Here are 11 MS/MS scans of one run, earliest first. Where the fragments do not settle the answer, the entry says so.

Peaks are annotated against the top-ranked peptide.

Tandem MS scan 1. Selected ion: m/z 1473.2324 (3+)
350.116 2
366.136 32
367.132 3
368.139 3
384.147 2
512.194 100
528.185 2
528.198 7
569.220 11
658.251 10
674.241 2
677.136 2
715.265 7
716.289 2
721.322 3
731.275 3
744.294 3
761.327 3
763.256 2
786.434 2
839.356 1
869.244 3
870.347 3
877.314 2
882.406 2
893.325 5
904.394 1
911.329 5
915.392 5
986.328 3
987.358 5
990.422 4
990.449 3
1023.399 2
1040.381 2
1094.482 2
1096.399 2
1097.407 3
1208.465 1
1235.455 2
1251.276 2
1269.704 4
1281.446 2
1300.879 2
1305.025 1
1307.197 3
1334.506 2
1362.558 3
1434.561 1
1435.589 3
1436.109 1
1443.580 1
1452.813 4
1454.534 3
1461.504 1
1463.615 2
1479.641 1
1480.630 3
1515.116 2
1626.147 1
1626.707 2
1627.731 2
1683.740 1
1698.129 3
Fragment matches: -
Matches: unknown

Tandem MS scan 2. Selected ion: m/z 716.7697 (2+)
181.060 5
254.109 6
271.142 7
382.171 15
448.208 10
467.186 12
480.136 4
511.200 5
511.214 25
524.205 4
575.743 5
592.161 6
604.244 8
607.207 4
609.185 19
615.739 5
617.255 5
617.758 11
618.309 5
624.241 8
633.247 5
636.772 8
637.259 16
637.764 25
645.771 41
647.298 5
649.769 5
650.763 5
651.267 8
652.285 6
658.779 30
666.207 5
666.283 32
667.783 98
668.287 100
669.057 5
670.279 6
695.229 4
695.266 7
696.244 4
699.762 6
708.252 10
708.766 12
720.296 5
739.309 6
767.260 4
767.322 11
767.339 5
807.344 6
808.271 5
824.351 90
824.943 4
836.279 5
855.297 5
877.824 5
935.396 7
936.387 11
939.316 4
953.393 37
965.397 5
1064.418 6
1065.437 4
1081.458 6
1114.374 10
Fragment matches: -
Matches: no confident match

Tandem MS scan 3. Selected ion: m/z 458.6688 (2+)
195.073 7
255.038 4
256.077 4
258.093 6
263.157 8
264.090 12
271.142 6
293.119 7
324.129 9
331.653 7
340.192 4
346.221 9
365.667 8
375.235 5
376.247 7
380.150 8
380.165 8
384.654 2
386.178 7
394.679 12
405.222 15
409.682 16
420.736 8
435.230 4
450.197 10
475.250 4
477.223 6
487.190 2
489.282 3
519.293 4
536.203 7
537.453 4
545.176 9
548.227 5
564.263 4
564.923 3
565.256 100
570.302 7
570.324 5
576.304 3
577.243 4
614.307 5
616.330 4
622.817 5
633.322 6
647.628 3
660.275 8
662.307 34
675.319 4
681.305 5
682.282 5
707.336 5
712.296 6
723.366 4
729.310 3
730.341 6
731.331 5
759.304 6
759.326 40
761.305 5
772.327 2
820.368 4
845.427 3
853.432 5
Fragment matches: 255.038 b2 | 331.653 y5++ | 405.222 y3 | 409.682 p-H3PO4++ | 545.176 b5-H3PO4 | 548.227 y4-NH3 | 565.256 y4 | 662.307 y5 | 731.331 y6-H3PO4
Matches:
1. SS(ph)PC(cam)MVR (confidence 30%)
2. S(ph)SPC(cam)MVR (confidence 5%)
3. none of these (confidence 65%)
The doubt is over which residue is modified.

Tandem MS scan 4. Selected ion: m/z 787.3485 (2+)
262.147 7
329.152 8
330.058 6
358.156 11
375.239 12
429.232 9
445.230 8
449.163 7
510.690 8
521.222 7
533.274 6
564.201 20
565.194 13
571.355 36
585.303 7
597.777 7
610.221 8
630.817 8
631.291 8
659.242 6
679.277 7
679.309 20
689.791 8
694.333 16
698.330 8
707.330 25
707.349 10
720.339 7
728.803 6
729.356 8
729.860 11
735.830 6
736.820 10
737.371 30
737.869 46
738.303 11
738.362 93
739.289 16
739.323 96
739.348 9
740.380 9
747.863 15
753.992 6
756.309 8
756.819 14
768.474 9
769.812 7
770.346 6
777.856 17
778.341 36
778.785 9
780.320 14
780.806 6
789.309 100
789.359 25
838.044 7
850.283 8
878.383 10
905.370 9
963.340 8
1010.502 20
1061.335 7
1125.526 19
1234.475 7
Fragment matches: -
Matches: not identified

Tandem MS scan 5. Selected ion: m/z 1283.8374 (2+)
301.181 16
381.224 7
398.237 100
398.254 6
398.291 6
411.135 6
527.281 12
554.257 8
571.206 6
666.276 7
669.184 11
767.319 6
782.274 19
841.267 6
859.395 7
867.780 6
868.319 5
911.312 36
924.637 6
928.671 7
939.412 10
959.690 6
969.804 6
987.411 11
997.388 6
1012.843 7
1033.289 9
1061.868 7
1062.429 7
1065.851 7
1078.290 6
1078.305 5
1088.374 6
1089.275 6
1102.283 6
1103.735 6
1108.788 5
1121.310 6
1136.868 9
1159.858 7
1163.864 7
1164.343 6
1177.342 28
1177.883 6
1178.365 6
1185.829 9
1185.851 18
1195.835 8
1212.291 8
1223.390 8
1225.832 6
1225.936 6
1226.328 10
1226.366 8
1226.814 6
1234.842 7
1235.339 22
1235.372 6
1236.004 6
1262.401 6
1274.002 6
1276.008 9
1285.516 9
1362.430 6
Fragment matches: -
Matches: no reliable match

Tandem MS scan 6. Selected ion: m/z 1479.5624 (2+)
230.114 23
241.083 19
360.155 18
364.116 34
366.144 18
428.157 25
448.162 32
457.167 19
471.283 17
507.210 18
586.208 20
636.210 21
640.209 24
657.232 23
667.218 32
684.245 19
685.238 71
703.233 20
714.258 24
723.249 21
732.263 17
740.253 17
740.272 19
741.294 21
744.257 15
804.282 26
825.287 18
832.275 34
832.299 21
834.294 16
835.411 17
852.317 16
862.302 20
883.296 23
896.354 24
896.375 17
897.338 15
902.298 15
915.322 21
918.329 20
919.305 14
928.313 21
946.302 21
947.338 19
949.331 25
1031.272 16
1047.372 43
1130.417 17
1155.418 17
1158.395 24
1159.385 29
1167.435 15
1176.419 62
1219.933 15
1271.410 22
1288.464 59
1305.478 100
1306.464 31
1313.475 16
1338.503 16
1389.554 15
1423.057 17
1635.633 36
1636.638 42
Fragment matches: -
Matches: unknown

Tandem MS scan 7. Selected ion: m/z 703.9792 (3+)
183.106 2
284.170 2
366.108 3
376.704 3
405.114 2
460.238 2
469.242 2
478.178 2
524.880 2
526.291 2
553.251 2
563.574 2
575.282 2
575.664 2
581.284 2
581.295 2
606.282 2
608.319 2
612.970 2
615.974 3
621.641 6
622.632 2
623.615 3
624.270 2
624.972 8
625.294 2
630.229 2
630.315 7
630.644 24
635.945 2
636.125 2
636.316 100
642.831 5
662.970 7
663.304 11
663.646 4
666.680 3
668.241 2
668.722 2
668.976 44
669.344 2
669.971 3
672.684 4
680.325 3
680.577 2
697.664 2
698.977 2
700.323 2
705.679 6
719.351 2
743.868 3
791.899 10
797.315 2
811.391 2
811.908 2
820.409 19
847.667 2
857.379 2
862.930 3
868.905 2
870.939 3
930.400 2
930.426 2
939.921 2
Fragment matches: -
Matches: no reliable match

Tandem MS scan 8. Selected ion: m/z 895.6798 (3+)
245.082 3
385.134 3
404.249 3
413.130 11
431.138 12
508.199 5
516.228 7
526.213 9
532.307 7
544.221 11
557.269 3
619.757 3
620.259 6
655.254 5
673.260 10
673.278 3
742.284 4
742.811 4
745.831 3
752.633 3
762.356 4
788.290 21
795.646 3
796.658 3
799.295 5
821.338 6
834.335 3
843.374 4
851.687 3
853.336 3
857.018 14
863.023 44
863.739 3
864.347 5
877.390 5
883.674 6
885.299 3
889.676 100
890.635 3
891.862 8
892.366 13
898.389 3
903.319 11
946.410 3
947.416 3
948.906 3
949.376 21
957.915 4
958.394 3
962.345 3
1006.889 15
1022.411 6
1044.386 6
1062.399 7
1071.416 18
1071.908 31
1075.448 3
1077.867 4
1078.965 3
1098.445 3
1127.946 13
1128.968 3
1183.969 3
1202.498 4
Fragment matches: -
Matches: unassigned

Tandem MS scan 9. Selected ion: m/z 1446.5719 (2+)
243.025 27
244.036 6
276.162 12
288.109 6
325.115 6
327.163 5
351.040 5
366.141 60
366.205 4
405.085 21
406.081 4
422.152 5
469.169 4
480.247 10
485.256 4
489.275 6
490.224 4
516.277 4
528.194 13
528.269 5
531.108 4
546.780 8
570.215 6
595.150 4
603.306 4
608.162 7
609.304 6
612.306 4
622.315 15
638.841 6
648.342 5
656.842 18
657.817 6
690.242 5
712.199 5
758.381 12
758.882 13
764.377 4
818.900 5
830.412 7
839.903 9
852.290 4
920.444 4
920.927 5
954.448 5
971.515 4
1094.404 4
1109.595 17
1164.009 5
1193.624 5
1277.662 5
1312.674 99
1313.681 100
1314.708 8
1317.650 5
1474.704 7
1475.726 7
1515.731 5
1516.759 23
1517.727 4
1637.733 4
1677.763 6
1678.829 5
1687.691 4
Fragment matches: -
Matches: no confident match

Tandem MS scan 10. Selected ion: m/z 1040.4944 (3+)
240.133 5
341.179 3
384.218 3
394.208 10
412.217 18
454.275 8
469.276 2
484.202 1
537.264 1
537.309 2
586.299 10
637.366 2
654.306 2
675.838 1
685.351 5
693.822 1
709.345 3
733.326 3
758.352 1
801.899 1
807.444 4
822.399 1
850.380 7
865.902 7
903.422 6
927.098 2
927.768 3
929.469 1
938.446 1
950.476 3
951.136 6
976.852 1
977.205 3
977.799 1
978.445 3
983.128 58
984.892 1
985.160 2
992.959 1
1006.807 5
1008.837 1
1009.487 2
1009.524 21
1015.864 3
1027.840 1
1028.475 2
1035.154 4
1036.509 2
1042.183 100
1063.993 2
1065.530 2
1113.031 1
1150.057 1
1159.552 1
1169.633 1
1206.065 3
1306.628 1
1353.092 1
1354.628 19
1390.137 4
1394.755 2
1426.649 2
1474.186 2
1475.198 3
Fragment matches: -
Matches: no reliable match

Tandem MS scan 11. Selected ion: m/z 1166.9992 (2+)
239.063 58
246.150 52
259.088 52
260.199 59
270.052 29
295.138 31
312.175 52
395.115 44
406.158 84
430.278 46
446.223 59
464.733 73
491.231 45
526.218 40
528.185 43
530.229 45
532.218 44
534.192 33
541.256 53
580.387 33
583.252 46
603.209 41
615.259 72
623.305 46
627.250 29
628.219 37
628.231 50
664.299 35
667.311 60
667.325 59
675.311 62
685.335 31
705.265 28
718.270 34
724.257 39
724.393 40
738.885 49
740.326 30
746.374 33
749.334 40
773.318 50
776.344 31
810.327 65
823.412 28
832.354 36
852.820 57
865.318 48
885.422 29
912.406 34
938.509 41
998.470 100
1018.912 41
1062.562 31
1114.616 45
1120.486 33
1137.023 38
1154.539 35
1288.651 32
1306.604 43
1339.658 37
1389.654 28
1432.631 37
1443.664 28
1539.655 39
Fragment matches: 259.088 b2 | 406.158 b3 | 583.252 y11++ | 667.325 y7 | 776.344 b7-H2O | 998.470 y10 | 1154.539 y12-H3PO4 | 1539.655 y15
Matches:
1. EEFTSSLSSLSS(ph)PSFTSSSSAK (confidence 35%)
2. EEFTSSLSSLS(ph)SPSFTSSSSAK (confidence 10%)
3. none of these (confidence 55%)
The doubt is over which residue is modified.

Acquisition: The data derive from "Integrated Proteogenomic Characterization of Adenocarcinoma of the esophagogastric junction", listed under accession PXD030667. Sample source (organism): Homo sapiens. Peptides were generated by digestion with trypsin. Mass spectrometer: autoflex.